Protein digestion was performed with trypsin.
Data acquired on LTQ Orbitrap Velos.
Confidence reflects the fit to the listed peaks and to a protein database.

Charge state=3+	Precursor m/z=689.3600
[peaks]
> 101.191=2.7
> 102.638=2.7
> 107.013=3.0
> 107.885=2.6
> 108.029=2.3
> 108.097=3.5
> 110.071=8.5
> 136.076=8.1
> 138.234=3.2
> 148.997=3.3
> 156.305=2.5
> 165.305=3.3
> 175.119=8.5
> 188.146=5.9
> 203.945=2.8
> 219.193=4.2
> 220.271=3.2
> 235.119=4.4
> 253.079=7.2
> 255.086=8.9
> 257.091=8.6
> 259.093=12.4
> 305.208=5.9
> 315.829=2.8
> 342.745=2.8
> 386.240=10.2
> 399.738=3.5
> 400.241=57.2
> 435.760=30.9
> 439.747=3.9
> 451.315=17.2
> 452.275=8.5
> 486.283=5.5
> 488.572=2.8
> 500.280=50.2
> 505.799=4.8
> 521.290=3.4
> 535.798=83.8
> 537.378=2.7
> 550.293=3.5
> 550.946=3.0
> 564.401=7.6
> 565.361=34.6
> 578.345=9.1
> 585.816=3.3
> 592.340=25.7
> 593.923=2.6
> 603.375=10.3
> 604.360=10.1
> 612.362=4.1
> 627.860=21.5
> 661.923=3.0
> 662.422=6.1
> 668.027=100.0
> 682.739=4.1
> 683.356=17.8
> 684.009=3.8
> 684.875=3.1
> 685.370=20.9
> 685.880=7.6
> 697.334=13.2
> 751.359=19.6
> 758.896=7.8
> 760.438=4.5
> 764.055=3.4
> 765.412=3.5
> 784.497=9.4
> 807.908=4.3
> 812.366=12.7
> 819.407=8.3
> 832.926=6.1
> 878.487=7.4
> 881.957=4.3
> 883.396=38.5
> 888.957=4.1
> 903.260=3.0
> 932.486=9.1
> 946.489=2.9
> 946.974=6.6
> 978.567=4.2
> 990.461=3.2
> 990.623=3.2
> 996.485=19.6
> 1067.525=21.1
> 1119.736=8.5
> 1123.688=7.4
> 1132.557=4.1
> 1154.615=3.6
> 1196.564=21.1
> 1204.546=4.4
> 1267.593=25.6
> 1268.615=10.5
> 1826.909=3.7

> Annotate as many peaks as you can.
175.119 = y(1) +R, 550.293 = y(4) +FLD, 697.334 = y(5) +M[Oxidation], 812.366 = y(6) +D, 883.396 = y(7) +A, 996.485 = y(8) +I, 1067.525 = y(9) +A, 1196.564 = y(10) +E, 1267.593 = y(11) +A, 751.359 = y(13)²⁺ +PH, 807.908 = y(14)²⁺ +I, 452.275 = b(1) +[iTRAQ8plex]-F, 565.361 = b(2) +I, 662.422 = b(3) +P, 400.241 = b(4)²⁺ +H, 435.760 = b(5)²⁺ +A, 500.280 = b(6)²⁺ +E, 535.798 = b(7)²⁺ +A, 592.340 = b(8)²⁺ +I, 627.860 = b(9)²⁺ +A, 685.370 = b(10)²⁺ +D, 758.896 = b(11)²⁺ +M[Oxidation], 888.957 = b(13)²⁺ +FL, 946.489 = b(14)²⁺ +D, 932.486 = y(8)-CH4SO, 1132.557 = y(10)-CH4SO, 537.378 = a(2), 668.027 = p-CH4SO³⁺, 683.356 = p-H2O³⁺, 235.119 = PH internal, 110.071 = imm. H

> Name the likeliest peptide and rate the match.
#1 [iTRAQ8plex]-FIPHAEAIADM[Oxidation]FLDR (near certain)

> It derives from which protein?
Uncharacterized protein (PTTT1_LOCUS54474, A0A8J9SI47), residues 449 to 463.

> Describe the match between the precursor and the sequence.
The theoretical value, m/z 689.3609, yields a relative error of -1.3 ppm.